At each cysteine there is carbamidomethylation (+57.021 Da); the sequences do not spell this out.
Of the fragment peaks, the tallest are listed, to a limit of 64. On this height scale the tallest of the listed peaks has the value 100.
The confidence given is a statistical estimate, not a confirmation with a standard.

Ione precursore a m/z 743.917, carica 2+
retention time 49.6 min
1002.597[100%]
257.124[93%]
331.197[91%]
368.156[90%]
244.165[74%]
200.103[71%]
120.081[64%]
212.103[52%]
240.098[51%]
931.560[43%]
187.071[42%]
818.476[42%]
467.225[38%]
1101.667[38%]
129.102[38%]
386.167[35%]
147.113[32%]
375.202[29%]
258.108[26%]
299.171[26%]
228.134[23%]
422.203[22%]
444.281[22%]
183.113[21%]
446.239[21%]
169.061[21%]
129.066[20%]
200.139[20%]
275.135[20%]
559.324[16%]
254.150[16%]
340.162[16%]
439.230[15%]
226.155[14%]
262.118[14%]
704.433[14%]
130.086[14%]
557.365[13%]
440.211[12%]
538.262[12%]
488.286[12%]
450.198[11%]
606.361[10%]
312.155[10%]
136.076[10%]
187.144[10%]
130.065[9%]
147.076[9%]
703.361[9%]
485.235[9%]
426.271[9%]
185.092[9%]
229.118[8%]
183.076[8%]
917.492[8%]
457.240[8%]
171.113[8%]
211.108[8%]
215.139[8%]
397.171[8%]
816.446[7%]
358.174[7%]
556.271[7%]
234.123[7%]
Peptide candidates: {"EGAQVAINFLLSPK": 0.99}
Modifications: none; Explained intensity: 81%; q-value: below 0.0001; Residues whose order the peaks leave open: E1-G2
Annotated peaks:
m/z 1002.597: y9
m/z 257.124: internal-GAQ
m/z 331.197: y3
m/z 368.156: b4-H2O
m/z 244.165: y2
m/z 200.103: internal-AQ
m/z 120.081: imm(F)
m/z 240.098: b3-H2O
m/z 931.560: y8
m/z 187.071: b2
m/z 818.476: y7
m/z 467.225: b5-H2O
m/z 1101.667: y10
m/z 129.102: y1-H2O
m/z 386.167: b4
m/z 147.113: y1
m/z 375.202: internal-INF
m/z 258.108: b3
m/z 299.171: internal-AQV
m/z 228.134: internal-QV
m/z 444.281: y4
m/z 446.239: internal-AINF
m/z 169.061: b2-H2O
m/z 129.066: internal-GA
m/z 200.139: internal-QV-CO
m/z 226.155: y2-H2O
m/z 262.118: internal-NF
m/z 704.433: y6
m/z 130.086: y1-NH3
m/z 557.365: y5
m/z 538.262: b6-H2O
m/z 488.286: internal-INFL
m/z 606.361: y11-H2O^2+
m/z 485.235: b5
m/z 426.271: y4-H2O
m/z 185.092: internal-SP
m/z 457.240: a5
m/z 171.113: internal-VA
m/z 358.174: a4
m/z 556.271: b6
m/z 234.123: internal-NF-CO

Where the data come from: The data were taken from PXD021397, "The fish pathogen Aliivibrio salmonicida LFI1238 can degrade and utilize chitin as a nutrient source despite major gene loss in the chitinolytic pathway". Sample origin: Aliivibrio salmonicida LFI1238. The study tests whether the fish pathogen Aliivibrio salmonicida LFI1238 can degrade and use chitin despite gene decay in its chitinolytic pathway. Proteomics was done on cultures grown on beta-chitin as the sole carbon source, split into supernatant, cell pellet and substrate-bound fractions, to detect the chitinase and lytic polysaccharide monooxygenases. Proteins were digested with trypsin. Tandem mass spectra were obtained on Q Exactive by means of HCD fragmentation.